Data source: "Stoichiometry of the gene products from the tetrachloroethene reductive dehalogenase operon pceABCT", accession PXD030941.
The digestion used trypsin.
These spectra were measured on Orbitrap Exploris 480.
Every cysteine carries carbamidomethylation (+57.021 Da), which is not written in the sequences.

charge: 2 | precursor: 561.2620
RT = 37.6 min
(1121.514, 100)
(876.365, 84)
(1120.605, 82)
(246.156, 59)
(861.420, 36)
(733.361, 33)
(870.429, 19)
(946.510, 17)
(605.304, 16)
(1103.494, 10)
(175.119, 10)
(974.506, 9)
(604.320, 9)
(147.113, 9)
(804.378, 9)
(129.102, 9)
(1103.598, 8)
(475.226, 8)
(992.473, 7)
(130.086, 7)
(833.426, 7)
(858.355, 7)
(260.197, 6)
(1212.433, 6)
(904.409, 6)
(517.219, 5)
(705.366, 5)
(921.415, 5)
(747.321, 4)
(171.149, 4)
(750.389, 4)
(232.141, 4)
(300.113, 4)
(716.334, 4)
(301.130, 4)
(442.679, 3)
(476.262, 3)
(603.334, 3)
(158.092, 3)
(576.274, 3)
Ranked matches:
- EACRPFDAR	99%
PTMs: only the fixed ones
Elemental formula: C46H72N16O15S
Calculated monoisotopic mass: 1120.5084 Da
Precursor mass error: +1.0 ppm
Intensity explained: 47%
Bonds covered: 4 of 8
Residues whose order the peaks leave open: A2-R4, P5-D7
Fragment ions:
y(1) 175.12
y(2) 246.16
y(5) 605.30
y(8) 992.47
b(4) 517.22
b(7) 876.37
y(1)-NH3 158.09
y(7)-NH3 904.41
b(7)-H2O 858.36
precursor 1121.51
Apparently also in the isolation window: RFATQEQIK, 2+, precursor 560.81. Ions: y(1) 147.11, y(2) 260.20, b(4) 476.26, b(5) 604.32, b(6) 733.36, b(7) 861.42, b(8) 974.51